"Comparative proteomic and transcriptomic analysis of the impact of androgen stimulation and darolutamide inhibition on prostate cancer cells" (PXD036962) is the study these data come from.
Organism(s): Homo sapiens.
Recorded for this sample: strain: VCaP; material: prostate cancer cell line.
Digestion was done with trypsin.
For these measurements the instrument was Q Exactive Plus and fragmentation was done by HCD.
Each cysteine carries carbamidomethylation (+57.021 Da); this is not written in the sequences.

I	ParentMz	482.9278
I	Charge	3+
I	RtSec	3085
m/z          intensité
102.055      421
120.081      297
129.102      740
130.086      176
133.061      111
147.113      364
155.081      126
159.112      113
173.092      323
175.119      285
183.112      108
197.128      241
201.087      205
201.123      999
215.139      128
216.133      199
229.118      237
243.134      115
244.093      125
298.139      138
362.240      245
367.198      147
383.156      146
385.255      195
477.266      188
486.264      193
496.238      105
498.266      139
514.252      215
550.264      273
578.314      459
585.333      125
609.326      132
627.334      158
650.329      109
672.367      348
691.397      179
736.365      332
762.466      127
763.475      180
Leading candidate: [+27.9949]-DKLELEITDSKK - 0.80 or something else - 0.20
Peak assignments:
E immonium: 102.055
y1-H2O: 129.102
y1-NH3: 130.086
y1: 147.113
y3: 362.240
b3-H2O: 367.198
y4: 477.266
b4-H2O: 496.238
b4: 514.252
y5: 578.314
b5-H2O: 609.326
b5: 627.334
y6: 691.397